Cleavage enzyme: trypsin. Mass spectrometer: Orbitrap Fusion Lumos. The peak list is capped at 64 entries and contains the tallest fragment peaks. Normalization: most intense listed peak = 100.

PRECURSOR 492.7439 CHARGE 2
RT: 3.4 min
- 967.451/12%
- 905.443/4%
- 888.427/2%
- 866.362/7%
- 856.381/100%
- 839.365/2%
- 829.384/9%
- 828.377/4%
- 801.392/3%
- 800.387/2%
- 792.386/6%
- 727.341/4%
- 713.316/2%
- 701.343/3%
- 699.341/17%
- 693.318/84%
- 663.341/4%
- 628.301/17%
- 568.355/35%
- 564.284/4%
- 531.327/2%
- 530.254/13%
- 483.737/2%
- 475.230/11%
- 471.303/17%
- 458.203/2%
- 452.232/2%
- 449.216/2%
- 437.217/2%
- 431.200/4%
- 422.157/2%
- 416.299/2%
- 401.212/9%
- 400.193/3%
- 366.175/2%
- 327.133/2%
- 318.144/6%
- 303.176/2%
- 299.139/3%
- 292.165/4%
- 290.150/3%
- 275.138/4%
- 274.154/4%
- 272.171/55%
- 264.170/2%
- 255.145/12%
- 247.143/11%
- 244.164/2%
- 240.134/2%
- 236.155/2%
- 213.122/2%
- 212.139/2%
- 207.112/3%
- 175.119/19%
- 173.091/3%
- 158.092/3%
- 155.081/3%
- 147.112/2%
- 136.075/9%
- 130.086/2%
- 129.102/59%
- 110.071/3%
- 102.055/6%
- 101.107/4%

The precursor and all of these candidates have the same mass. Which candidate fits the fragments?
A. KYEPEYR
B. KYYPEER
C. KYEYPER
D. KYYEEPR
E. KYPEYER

It's D: KYYEEPR.

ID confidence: 99%
Peaks accounted for: a1 (101.107), Imm-E (102.055), Imm-Y (136.075), y1-NH3 (158.092), y1 (175.119), y2-NH3 (255.145), a2 (264.170), y2 (272.171), b2-H2O (274.154), b2-NH3 (275.138), b2 (292.165), YY-CO internal (299.139), YY internal (327.133), y3 (401.212), YEE internal (422.157), b3-H2O (437.217), precursor-H2O^2+ (483.737), y4 (530.254), y5 (693.318), b5 (713.316), y6 (856.381)